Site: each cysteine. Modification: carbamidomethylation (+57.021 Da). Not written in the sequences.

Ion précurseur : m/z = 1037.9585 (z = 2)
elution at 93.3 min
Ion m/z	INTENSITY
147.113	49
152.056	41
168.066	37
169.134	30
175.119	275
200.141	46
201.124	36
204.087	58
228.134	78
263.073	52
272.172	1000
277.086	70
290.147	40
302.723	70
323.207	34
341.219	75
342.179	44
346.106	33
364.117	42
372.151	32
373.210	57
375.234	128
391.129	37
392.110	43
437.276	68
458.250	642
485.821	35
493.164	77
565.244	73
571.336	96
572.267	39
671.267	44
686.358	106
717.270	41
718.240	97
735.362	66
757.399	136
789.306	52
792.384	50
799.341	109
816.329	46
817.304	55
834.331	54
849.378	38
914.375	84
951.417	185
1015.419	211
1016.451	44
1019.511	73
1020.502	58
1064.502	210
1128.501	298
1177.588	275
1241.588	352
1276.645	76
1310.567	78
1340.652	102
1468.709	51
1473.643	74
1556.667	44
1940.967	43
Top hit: TDM(+15.99)ENQVIITDYAQM(+15.99)DR, probability 0.99
Molecular formula: C84H135N23O34S2
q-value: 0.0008
From protein: T-complex protein 1 subunit delta (cct-4, P47208)
Position in protein: 258-274
Taxon: Caenorhabditis elegans
Fragment annotation: 175.119 = y1 | 290.147 = y2 | 565.244 = y4 | 799.341 = y6 | 914.375 = y7 | 1015.419 = y8 | 1128.501 = y9 | 1241.588 = y10 | 1340.652 = y11 | 1468.709 = y12 | 364.117 = b3 | 493.164 = b4 | 834.331 = b7 | 951.417 = y8-64 | 1064.502 = y9-64 | 1177.588 = y10-64 | 346.106 = b3-18 | 671.267 = b6-64 | 718.240 = b6-17 | 816.329 = b7-18 | 817.304 = b7-17 | 341.219 = int. QVI | 342.179 = int. NQV | 372.151 = int. ENQ | 391.129 = int. M(+15.99)EN | 392.110 = int. DM(+15.99)E

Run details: The study's record names Caenorhabditis elegans and Homo sapiens. Protease: trypsin. The measurements used Q Exactive HF as the mass spectrometer and HCD for fragmentation.